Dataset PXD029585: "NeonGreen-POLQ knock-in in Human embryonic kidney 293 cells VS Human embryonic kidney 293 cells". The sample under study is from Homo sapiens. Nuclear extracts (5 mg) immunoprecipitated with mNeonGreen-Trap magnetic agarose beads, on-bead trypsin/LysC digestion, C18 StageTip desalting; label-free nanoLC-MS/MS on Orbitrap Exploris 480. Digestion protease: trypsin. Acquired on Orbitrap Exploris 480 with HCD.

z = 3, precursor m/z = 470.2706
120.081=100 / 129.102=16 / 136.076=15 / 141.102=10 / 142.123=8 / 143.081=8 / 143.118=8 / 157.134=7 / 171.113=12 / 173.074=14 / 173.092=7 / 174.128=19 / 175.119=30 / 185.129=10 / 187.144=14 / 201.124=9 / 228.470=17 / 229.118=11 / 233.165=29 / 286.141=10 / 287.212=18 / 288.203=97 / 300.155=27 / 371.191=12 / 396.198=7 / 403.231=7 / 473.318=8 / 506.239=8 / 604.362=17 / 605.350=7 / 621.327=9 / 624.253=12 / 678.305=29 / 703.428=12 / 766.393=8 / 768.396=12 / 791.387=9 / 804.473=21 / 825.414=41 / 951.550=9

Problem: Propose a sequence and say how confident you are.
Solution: {"LTAATFTVMGLKR": 0.98}

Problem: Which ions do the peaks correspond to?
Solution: Imm-F (120.081) | y1 (175.119) | a2 (187.144) | y4 (473.318) | y5 (604.362) | y6 (703.428) | y7 (804.473) | y8 (951.550)

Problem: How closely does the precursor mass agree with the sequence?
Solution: Referenced to the computed m/z of 470.2709, the error is -0.6 ppm.